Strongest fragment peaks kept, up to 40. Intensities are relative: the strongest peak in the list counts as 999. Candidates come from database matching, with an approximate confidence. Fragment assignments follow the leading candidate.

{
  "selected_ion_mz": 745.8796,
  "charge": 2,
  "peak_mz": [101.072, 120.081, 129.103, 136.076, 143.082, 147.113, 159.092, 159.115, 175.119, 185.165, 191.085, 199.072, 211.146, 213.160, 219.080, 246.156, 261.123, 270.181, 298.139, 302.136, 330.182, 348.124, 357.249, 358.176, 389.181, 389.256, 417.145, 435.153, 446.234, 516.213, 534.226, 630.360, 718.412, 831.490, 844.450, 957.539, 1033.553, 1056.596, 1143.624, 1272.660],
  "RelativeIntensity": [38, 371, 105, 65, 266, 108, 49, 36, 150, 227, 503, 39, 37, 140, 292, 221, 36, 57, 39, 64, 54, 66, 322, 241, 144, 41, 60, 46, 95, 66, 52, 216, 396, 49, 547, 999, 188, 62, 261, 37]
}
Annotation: 175.119 y1 +R | 246.156 y2 +A | 446.234 y4 +AE | 630.360 y6 +AL | 844.450 y8 +VD | 957.539 y9 +L | 1056.596 y10 +V | 1143.624 y11 +S | 1272.660 y12 +E | 219.080 b2 +SM | 348.124 b3 +E | 435.153 b4 +S | 534.226 b5 +V | 358.176 y3-NH3 | 417.145 b4-H2O | 516.213 b5-H2O | 191.085 a2 | 185.165 internal VL-CO | 213.160 internal VL
Proposed sequence: SMESVLVDALAEAR (secure)
Mods: none; Elemental formula: C62H107N17O23S; Backbone bonds with an ion: 9 of 13; Taxon: Trypanosoma brucei; Order not fixed by the main ion series: S1-M2, V7-D8, A9-L10, A11-E12

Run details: The sample analysed here came from Trypanosoma brucei. Proteolysis was carried out with trypsin. The peptides were measured on Q Exactive. These are deconvoluted peaks, so an ion of higher charge, the precursor included, can appear at its 1+ m/z.